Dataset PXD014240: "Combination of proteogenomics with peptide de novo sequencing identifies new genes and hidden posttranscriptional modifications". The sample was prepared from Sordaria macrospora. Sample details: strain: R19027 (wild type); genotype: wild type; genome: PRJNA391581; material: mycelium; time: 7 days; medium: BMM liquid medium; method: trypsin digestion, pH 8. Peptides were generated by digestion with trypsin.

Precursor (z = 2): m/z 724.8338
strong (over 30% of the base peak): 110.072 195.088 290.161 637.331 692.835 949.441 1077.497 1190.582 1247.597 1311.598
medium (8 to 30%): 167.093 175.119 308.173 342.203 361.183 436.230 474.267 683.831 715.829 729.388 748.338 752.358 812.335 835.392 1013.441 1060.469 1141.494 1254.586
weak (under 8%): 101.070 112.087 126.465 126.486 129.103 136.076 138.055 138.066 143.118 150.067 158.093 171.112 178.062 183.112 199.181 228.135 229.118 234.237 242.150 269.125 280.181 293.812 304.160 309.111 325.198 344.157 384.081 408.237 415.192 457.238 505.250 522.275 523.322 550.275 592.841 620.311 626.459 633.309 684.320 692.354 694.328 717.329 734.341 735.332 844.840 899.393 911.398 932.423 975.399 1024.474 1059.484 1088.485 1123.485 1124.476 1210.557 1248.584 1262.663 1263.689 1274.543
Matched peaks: {"101.070": "imm Q", "110.072": "imm H", "112.087": "imm R-NH3", "136.076": "imm Y", "143.118": "internal GL-CO", "158.093": "y1-NH3", "167.093": "a2", "171.112": "internal GL", "175.119": "y1", "195.088": "b2", "242.150": "internal LQ", "280.181": "a3", "290.161": "b3-H2O", "304.160": "y2", "308.173": "b3", "344.157": "y3-NH3", "361.183": "y3", "408.237": "a4", "436.230": "b4", "457.238": "y4-NH3", "474.267": "y4", "522.275": "a5", "550.275": "b5", "620.311": "y5-NH3", "633.309": "b6-CH4SO", "637.331": "y5", "692.835": "prec-CH4SO(2+)", "715.829": "prec-H2O(2+)", "734.341": "y6-H2O", "735.332": "y6-NH3", "748.338": "b7-CH4SO", "752.358": "y6", "812.335": "b7", "835.392": "y7-CH4SO", "899.393": "y7", "911.398": "b8-CH4SO", "949.441": "y8-CH4SO", "975.399": "b8", "1013.441": "y8", "1077.497": "y9-CH4SO", "1088.485": "b9", "1123.485": "y9-H2O", "1124.476": "y9-NH3", "1141.494": "y9", "1190.582": "y10-CH4SO", "1210.557": "b11-CH4SO", "1247.597": "y11-CH4SO", "1254.586": "y10", "1274.543": "b11", "1311.598": "y11"}
Suggested sequence: HGLQNM[Oxidation]DYLGER
Confidence: 99%
PTMs: oxidation on M6; Mass error: +1.1 ppm; Share of listed intensity explained: 86%; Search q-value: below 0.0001